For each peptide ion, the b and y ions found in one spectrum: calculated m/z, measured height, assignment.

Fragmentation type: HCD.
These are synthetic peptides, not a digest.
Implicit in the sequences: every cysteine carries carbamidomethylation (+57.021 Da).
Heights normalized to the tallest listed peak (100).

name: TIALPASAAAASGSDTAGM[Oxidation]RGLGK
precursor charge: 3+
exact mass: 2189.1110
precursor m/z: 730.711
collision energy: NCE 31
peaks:
1623.776	1 y18
1536.744	1 y17
1465.706	3 y16
1394.669	4 y15
1323.632	6 y14
1252.595	7 y13
1165.563	5 y12
1108.542	1 y11
1022.510	1 b23(2+)
1021.510	1 y10
988.497	19 y22(2+)
952.978	6 y21(2+)
906.483	5 y9
896.436	89 y20(2+)
847.910	6 y19(2+)
812.391	10 y18(2+)
805.435	2 y8
768.875	4 y17(2+)
734.398	3 y7
733.357	5 y16(2+)
697.838	4 y15(2+)
677.376	1 y6
662.320	2 y14(2+)
626.801	1 y13(2+)
583.285	1 y12(2+)
554.774	1 y11(2+)
530.341	1 y5
453.745	1 y9(2+)
399.260	9 b4
374.240	1 y4
317.218	1 y3
286.176	100 b3
215.139	59 b2
204.134	2 y2
147.113	1 y1

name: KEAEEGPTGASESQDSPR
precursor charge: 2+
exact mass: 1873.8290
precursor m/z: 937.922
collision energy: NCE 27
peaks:
1516.640	10 b15
1417.619	16 y14
1288.576	63 y13
1231.555	46 y12
1186.522	12 b12
1134.502	7 y11
1057.480	4 b11
1033.454	33 y10
976.433	17 y9
970.448	23 b10
905.396	100 y8
899.411	11 b9
873.874	19 y17(2+)
842.389	15 b8
818.364	9 y7
809.353	11 y16(2+)
773.834	5 y15(2+)
709.313	4 y14(2+)
689.321	27 y6
644.792	10 y13(2+)
644.289	28 b6
616.281	9 y12(2+)
602.289	6 y5
587.267	55 b5
474.231	6 y4
458.225	24 b4
359.204	88 y3
329.182	11 b3
272.172	19 y2
258.145	9 b2
175.119	5 y1

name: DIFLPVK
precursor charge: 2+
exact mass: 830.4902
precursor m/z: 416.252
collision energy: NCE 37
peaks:
603.386	12 y5
456.318	14 y4
343.234	100 y3
246.181	22 y2
229.118	9 b2
147.113	43 y1

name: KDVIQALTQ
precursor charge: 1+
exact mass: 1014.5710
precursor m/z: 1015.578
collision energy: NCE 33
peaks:
869.509	45 b8
768.461	87 b7
673.388	5 y6
655.377	100 b6
584.340	44 b5
560.304	19 y5
456.282	50 b4
432.245	6 y4
361.208	10 y3
343.198	51 b3
248.124	32 y2
244.129	48 b2
147.076	24 y1

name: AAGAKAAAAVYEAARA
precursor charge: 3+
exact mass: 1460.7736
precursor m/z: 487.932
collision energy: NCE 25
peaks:
992.516	5 y10
945.515	7 b11
921.479	3 y9
850.442	4 y8
782.452	76 b10
779.405	6 y7
695.875	7 y15(2+)
686.870	4 b15(2+)
683.383	80 b9
680.336	100 y6
660.357	64 y14(2+)
612.346	14 b8
596.328	4 y12(2+)
541.309	17 b7
537.783	3 b12(2+)
517.273	97 y5
473.261	7 b11(2+)
470.272	11 b6
399.235	6 b5
391.730	6 b10(2+)
390.206	5 y7(2+)
388.230	77 y4
342.195	4 b9(2+)
340.672	42 y6(2+)
317.193	21 y3
259.140	2 y5(2+)
246.156	7 y2
200.103	3 b3
143.081	25 b2
136.074	70 imm(Y)

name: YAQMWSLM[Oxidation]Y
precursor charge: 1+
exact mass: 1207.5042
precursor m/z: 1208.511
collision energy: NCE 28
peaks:
1027.438	26 b8
974.411	11 y7
880.402	29 b7
846.352	18 y6
767.318	48 b6
715.312	54 y5
680.286	64 b5
529.233	22 y4
494.207	42 b4
442.201	35 y3
363.166	100 b3
329.117	72 y2
235.108	13 b2

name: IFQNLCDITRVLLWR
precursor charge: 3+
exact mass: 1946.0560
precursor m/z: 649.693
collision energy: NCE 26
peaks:
917.493	37 y14(2+)
843.959	100 y13(2+)
779.930	49 y12(2+)
722.908	19 y11(2+)
666.366	26 y10(2+)
586.351	3 y9(2+)
528.837	3 y8(2+)
389.218	4 b3
261.160	16 b2
175.119	3 y1

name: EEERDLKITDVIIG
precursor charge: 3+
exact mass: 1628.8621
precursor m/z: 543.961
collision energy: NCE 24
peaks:
1328.669	1 b11
1229.601	1 b10
1114.574	1 b9
1013.526	4 b8
900.442	3 b7
777.922	1 b13(2+)
772.347	7 b6
721.380	100 b12(2+)
664.838	67 b11(2+)
659.263	2 b5
615.304	10 b10(2+)
557.791	2 b9(2+)
507.267	1 b8(2+)
450.725	1 b7(2+)
388.135	1 b3
302.207	8 y3
259.092	1 b2
189.123	42 y2